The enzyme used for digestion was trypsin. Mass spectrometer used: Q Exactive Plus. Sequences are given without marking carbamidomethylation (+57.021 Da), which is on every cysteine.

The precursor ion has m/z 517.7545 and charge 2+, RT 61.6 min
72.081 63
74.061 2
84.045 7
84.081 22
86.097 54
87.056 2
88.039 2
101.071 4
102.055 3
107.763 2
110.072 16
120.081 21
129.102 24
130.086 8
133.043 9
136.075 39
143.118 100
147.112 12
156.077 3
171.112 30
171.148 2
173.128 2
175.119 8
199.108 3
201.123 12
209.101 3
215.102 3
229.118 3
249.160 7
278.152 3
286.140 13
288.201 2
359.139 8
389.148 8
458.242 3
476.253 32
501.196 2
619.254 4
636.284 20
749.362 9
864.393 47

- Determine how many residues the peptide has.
  9 residues in total.

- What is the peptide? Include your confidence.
  AVDICPTMK (confidence 99%)

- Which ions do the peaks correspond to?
  72.08,immonium V
74.06,immonium T
84.08,immonium K-NH3
86.10,immonium L/I
88.04,immonium D
129.10,y1-H2O
130.09,y1-NH3
133.04,immonium C(cam)
143.12,a2
147.11,y1
171.11,b2
199.11,internal PT
201.12,internal DI-CO
215.10,internal VD
229.12,internal DI
278.15,y2
286.14,b3
359.14,internal CPT
389.15,internal DIC
458.24,y4-H2O
476.25,y4
619.25,y5-NH3
636.28,y5
749.36,y6
864.39,y7

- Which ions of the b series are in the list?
  b2 and b3.